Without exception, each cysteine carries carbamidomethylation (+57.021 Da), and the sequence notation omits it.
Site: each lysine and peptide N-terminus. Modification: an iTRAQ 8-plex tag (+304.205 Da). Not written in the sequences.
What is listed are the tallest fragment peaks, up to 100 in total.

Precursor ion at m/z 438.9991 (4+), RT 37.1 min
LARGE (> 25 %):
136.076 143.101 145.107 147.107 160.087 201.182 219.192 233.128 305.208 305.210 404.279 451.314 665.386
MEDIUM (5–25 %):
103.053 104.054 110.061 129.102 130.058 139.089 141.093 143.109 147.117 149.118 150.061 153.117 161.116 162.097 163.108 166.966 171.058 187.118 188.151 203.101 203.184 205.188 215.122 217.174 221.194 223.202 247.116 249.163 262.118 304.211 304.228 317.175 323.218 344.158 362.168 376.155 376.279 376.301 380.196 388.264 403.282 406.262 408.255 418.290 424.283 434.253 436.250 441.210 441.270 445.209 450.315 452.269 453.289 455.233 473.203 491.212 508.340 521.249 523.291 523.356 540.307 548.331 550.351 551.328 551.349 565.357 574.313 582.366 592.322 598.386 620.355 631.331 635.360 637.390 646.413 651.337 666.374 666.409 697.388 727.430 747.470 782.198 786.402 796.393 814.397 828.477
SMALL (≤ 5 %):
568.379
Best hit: VFNPYTEFK
Conf.: 0.99
Molecular formula: C70[13C]14H125N17[15N]2O21
Theoretical neutral mass: 1751.9708 Da
Share of listed intensity explained: 28%
From protein: EF-hand domain-containing protein D2 (Efhd2, Q9D8Y0)
Residues: 79-87
Precursor neutral mass: 1751.967 Da
Residues whose order the peaks leave open: P4-Y5
Annotated peaks: 451.314 = y(1); 598.386 = y(2); 727.430 = y(3); 828.477 = y(4); 404.279 = b(1); 551.349 = b(2); 665.386 = b(3); 523.356 = a(2); 637.390 = a(3); 344.158 = int. PYT-H2O; 362.168 = int. PYT; 491.212 = int. PYTE; 136.076 = imm Y; 305.210 = intact tag

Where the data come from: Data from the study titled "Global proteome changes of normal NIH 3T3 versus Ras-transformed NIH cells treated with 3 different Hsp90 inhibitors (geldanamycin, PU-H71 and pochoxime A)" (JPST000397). The sample derives from Mus musculus. Recorded for this sample: material: cultured fibroblast cells; time: 24 h treatment; medium: DMEM with 10% fetal bovine serum; mixed in run: normal NIH-3T3 and Ras-transformed NIH-3T3 cells treated with vehicle (DMSO), geldanamycin, PU-H71 or pochoxime A. Proteins were subjected to digestion with trypsin. Instrument used: TripleTOF 5600.